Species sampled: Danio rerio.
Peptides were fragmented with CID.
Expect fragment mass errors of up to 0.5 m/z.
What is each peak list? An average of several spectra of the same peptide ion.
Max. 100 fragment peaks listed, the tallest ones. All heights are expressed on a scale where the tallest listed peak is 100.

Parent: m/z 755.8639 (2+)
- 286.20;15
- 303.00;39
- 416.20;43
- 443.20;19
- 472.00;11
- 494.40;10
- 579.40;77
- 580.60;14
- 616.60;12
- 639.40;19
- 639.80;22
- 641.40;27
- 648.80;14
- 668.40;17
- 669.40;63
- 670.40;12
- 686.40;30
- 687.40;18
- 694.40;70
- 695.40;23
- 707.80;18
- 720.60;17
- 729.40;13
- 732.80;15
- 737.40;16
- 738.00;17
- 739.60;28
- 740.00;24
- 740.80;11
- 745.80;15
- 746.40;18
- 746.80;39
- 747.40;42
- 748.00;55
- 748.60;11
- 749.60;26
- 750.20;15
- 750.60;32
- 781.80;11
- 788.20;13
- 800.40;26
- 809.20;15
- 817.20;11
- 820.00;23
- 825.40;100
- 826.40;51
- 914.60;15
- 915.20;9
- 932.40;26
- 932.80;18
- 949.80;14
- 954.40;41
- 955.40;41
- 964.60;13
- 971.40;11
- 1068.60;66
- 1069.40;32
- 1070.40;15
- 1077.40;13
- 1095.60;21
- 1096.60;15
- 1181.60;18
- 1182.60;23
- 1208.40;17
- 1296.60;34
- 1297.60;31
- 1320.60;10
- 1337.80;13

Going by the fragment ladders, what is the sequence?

A precursor at m/z 755.8639 with charge 2+ means a neutral mass of 1509.713 Da.

y ladder from the C-terminus, baseline water + proton = 19.018:
y2 303.00: +283.98 = perhaps F + H, or H + M(+15.99), or K/Q + R (order unknown)
y3 416.20: +113.20 = L/I
y4 579.40: +163.20 = Y
y5 694.40: +115.00 = D
y6 825.40: +131.00 = M
y7 954.40: +129.00 = E
y8 1068.60: +114.20 = N
y9 1181.60: +113.00 = L/I
y10 1296.60: +115.00 = D
Gap between the last y ion and the whole peptide (MH+): 214.12 = perhaps D + V, or L/I + T (order unknown)

b series, N-terminal residue first, counted from a proton (1.007):
b ion 443.20: +442.19 = a gap that this step does not resolve
b ion 686.40: +243.20 = perhaps D + K/Q, or E + N, or G + W, or R + S (order unknown)
b ion 932.40: +246.00 = perhaps D + M, or F + V, or M(+15.99) + V (order unknown)
b ion 1095.60: +163.20 = Y
Beyond the last b ion, up to the whole peptide (MH+, less water): 397.11 = a gap that this step does not resolve

That gives [214.12 Da]DLNEMDYL[283.98 Da]; these steps do not settle the rest. Read L as L or I.

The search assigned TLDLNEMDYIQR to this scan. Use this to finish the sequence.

The gap of 214.12 is TL, calculated 214.132.
The gap of 283.98 is QR, calculated 284.160.
Total: 1509.713 Da calculated, 1509.713 Da from the precursor.

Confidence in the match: 99%
Marked peaks:
286.20,y2-17
303.00,y2
416.20,y3
443.20,b4
579.40,y4
580.60,y4+i
648.80,y10^2
668.40,b6-18
686.40,b6
694.40,y5
695.40,y5+i
746.80,precursor-18^2
800.40,b7-17
825.40,y6
826.40,y6+i
932.40,b8
954.40,y7
1068.60,y8
1069.40,y8+i
1077.40,b9-18
1095.60,b9
1096.60,b9+i
1181.60,y9
1296.60,y10
1297.60,y10+i